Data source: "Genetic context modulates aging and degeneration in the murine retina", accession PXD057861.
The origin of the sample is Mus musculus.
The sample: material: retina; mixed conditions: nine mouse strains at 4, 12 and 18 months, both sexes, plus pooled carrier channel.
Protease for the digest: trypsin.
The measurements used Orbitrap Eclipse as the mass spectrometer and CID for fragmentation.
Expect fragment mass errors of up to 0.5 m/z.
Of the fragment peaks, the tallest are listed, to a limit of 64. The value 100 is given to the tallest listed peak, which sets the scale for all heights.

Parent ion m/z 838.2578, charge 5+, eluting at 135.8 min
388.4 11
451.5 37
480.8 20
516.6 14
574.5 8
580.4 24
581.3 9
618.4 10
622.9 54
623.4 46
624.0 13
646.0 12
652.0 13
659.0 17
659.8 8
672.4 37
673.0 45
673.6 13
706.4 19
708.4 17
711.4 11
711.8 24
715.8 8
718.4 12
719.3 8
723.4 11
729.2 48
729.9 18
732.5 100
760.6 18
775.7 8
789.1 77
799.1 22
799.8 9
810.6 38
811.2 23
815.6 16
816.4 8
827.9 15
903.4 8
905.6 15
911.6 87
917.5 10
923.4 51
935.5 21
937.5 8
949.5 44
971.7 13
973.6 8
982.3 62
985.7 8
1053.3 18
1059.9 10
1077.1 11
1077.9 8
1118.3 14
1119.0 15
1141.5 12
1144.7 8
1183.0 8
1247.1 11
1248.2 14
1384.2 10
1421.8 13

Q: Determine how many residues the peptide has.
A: 29 residues.

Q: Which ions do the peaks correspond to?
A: 451.5 y1 +K[TMTpro], 580.4 y2 +E, 708.4 y3 +Q, 1421.8 y10, 760.6 y14 3+, 799.1 y15 3+ +D, 911.6 y18 3+ +YSS, 982.3 y20 3+ +VL, 1053.3 y22 3+ +NV, 622.9 b9 2+, 729.2 b11 2+ +VL, 810.6 b12 2+ +Y, 1118.3 b17 2+, 1384.2 b19 2+ +VK[TMTpro], 581.3 y2 M+1

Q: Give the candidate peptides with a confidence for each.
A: [TMTpro]-VSVEQIANVVLYSSDYYVK[TMTpro]PVASEETQEK[TMTpro]
Conf.: very strong

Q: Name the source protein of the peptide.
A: S-arrestin (Sag, P20443), residues 240 to 268.

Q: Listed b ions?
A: b9, b11, b12, b17 and b19.

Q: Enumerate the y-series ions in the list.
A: y1, y2, y3, y10, y14, y15, y18, y20 and y22.